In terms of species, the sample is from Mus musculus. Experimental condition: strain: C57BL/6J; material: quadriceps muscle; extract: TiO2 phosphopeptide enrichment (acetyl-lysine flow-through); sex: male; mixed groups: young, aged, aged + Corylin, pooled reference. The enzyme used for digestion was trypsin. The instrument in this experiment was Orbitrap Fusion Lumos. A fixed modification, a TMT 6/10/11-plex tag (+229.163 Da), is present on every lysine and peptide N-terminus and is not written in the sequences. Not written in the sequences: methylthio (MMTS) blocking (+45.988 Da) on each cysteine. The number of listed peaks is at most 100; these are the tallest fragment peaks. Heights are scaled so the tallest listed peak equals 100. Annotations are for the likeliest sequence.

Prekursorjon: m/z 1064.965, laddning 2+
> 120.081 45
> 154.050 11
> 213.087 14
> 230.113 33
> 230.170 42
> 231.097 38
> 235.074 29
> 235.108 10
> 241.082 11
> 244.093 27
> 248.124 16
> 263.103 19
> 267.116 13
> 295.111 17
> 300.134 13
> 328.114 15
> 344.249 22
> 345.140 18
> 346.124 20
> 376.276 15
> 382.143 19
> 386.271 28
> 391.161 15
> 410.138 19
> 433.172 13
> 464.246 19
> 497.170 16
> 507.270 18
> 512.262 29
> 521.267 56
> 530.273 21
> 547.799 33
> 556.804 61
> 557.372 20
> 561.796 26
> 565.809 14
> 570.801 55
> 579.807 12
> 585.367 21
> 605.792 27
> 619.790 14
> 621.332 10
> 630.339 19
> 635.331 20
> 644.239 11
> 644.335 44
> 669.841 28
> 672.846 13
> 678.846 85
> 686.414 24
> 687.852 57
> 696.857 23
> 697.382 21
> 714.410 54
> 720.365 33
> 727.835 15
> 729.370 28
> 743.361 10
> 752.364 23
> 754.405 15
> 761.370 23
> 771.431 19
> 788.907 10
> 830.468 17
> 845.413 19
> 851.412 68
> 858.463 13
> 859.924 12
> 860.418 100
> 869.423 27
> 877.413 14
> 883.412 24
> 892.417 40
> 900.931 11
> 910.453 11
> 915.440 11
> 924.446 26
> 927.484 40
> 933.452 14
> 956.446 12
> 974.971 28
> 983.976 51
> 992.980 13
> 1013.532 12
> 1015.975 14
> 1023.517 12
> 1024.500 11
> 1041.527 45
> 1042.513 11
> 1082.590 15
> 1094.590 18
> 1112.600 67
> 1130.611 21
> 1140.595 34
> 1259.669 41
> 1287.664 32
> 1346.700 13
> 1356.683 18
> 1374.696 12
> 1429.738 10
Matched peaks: y2 (248.124) | b1 (386.271) | b4 (585.367) | b5 (714.410) | b6 (771.431) | b7 (858.463) | b10 2+ (619.790) | y2-H2O (230.113) | y2-NH3 (231.097) | y3-H2O (345.140) | y3-NH3 (346.124) | b5-NH3 (697.382) | b6-NH3 (754.405) | b8-H3PO4 (927.484) | b8-H3PO4 2+ (464.246) | b9-H3PO4 (1041.527) | b9-H3PO4 2+ (521.267) | b10-H3PO4 (1140.595) | b10-H3PO4 2+ (570.801) | b11-H3PO4 (1287.664) | b11-H3PO4 2+ (644.335) | b12-H3PO4 (1374.696) | b12-H3PO4 2+ (687.852) | b12-H2O 2+ (727.835) | b13-H3PO4 2+ (761.370) | b15-H3PO4 2+ (892.417) | b16-H3PO4 2+ (956.446) | a4 (557.372) | a5 (686.414) | a7 (830.468) | precursor-H3PO4 2+ (1015.975) | internal-FSM[Oxidation] (382.143) | internal-FDQ (391.161) | internal-M[Oxidation]FD (410.138) | internal-SM[Oxidation]FD (497.170) | imm F (120.081) | intact tag (230.170)
Ranking:
- RAGAEGSS[Phospho]NVFSM[Oxidation]FDQT 0.95
Modified residues: phosphorylation on S8 and oxidation on M13; Chemical formula: C83[13C]4H135N23[15N]O34PS; Calculated monoisotopic mass: 2127.9135 Da; Cleavages seen: 7 of 16; Source protein: Myosin regulatory light chain 11 (Myl11, P97457); Protein positions: 9-25; Species: Mus musculus; Cleavage: one end was not made by the enzyme